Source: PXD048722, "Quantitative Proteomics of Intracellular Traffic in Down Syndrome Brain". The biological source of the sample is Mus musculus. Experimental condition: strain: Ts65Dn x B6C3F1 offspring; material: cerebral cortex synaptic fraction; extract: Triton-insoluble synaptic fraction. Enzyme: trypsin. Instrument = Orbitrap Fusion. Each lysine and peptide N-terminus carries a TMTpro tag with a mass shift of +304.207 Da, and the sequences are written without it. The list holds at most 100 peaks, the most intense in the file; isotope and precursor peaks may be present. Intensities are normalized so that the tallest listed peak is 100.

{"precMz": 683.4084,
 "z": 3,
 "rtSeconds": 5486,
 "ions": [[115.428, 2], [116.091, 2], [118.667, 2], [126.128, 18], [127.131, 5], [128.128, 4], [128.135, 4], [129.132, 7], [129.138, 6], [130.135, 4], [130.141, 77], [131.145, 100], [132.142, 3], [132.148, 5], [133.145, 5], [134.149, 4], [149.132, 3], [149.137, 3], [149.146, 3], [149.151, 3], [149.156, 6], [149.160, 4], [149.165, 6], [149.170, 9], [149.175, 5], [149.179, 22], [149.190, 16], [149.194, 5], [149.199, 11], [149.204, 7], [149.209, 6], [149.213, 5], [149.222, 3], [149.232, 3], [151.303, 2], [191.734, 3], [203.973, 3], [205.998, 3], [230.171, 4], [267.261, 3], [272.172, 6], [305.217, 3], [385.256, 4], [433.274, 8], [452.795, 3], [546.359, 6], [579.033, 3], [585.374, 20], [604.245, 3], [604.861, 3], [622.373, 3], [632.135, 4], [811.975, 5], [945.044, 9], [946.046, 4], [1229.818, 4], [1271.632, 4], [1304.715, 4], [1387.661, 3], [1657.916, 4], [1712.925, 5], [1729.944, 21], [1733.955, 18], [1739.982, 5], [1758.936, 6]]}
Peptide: GALQNQKDTVLPR
Conf.: highly likely, 90%
Modifications: only the fixed ones
Monoisotopic mass: 2047.2035 Da
Precursor mass error: -0.1 ppm
Intensity explained: 54%
Bonds covered: 5 of 12
Protein: Glutamate receptor ionotropic, NMDA 1 (Grin1, P35438)
Location: 907-919
Organism: Mus musculus
Fragment assignments:
272.172: y2
385.256: y3
585.374: y5
433.274: b2
546.359: b3
622.373: y8-NH3++
305.217: tag ion
126.128: reporter
127.131: reporter
128.128: reporter
128.135: reporter
129.132: reporter
129.138: reporter
130.135: reporter
130.141: reporter
131.145: reporter
132.142: reporter
132.148: reporter
133.145: reporter
134.149: reporter